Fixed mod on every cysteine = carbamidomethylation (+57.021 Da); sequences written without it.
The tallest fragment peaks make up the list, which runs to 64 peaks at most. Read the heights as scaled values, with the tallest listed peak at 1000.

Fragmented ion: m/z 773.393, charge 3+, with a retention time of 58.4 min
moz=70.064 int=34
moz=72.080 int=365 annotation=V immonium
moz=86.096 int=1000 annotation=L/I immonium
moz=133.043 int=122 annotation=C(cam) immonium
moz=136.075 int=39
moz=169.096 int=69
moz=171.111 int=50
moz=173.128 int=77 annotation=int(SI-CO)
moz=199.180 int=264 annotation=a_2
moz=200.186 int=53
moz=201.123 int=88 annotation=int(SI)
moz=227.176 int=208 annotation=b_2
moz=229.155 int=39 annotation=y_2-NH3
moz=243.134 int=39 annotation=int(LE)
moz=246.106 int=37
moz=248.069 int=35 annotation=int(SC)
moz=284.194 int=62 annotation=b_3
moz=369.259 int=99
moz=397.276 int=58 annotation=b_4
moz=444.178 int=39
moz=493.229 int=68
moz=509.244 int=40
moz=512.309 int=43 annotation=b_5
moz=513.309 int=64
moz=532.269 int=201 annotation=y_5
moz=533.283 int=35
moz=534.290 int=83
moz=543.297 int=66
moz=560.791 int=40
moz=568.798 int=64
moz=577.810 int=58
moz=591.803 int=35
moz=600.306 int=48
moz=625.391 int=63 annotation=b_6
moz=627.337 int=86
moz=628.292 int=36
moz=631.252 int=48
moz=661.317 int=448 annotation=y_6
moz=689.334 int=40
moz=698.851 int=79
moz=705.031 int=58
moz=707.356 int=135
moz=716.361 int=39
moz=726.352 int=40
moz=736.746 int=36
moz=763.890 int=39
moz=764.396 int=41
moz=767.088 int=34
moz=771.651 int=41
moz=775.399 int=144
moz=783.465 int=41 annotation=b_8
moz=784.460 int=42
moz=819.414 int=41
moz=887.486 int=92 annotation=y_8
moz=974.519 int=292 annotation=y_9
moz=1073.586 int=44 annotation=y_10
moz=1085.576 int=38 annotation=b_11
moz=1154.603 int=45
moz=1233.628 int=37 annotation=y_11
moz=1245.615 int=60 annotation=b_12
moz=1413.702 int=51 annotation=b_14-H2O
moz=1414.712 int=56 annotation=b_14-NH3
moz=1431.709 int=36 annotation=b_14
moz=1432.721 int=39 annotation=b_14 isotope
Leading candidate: IIGIDLGTTNSCVSILEN[Deamidated]GNVK
Probability: 0.80
Lower-ranked matches: IIGIDLGTTNSCVSILENGN[Deamidated]VK, probability 0.10
The doubt is over which residue is modified.
Protein match: Chaperone protein DnaK (dnaK, A0A7L9GL66); Protein's organism: Pseudomonas taiwanensis; Observed mass: 2317.157 Da

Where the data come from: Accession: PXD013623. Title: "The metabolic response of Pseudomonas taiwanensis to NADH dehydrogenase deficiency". Sample species: Pseudomonas taiwanensis. Sample details: strain: VLB120; material: cells. The sample was digested using trypsin. The spectra were recorded on 6550 iFunnel Q-TOF LC/MS.